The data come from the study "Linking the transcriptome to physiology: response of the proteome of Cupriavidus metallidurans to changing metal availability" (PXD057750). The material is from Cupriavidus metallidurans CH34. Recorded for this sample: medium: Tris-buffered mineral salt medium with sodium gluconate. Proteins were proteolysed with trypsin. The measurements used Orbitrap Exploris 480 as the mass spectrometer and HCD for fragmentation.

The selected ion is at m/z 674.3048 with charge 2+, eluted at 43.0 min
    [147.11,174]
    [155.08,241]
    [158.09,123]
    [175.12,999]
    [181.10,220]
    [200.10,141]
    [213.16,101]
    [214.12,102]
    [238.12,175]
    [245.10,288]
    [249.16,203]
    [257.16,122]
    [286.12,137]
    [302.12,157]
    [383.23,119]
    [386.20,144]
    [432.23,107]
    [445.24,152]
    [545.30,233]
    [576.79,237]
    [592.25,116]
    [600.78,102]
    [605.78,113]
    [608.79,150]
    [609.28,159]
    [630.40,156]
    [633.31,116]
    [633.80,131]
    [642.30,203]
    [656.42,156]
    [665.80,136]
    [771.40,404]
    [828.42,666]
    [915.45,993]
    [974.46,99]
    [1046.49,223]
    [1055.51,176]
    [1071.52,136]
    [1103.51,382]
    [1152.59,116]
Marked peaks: y1 175.12, y3 432.23, y4 545.30, y6 771.40, y6^2 386.20, y7 828.42, y8 915.45, y9 1046.49, y10 1103.51, y11^2 600.78, b2 245.10, b3 302.12, y1-NH3 158.09, b2-CH4SO 181.10, b3-CH4SO 238.12, precursor-CH4SO^2 642.30, precursor-NH3^2 665.80, int. PG 155.08, int. PGM 286.12
Call: M(ox)PGMSGPELQER
How sure: 0.99
Elemental formula: C54H90N16O20S2
Precursor error: -0.6 ppm
Bonds covered: 9 of 11
Protein: Two component transcriptional regulator, LuxR family (Rmet_1194, Q1LP46)
Protein positions: 66-77
Neutral mass: 1346.595 Da
Stretches of unproven order: P7-E8, Q10-E11